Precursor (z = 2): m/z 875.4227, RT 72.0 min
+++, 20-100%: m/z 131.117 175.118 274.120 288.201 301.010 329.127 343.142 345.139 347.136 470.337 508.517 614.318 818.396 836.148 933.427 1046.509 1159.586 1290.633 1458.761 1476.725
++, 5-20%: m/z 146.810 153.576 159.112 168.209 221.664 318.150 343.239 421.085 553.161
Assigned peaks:
m/z 175.118: y1
m/z 274.120: b2
m/z 288.201: y2
m/z 329.127: internal C[Carbamidomethyl]SV-18
m/z 343.142: b3-18
m/z 347.136: internal C[Carbamidomethyl]SV
m/z 818.396: y7
m/z 933.427: y8
m/z 1046.509: y9
m/z 1159.586: y10
m/z 1290.633: y11
m/z 1476.725: y13
Putative IDs:
  IC[Carbamidomethyl]SVMLLDEQTGDLR	very strong, 99%
Precursor mass error: -7.3 ppm
Cleavages seen: 8 of 14
From protein: ANTAR domain-containing protein (NITMOv2_1249, A0A0K2GAP7)
Position in protein: 226-240
Organism: Nitrospira moscoviensis
Residues the ladder does not order: I1-C2, S3-V4, E9-D13

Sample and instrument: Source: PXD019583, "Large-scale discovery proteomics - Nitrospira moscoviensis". organism=Nitrospira moscoviensis. Sample conditions: run type: fraction series; strain: M-1; genome: NZ_CP011801.1; material: cells; medium: NOB mineral salts medium with nitrite; setting: membrane bioreactor, steady state; extract: soluble protein fraction, high pH reversed-phase fractionated; fraction: high pH fraction 8. The digest was prepared with trypsin. MS used: Q Exactive.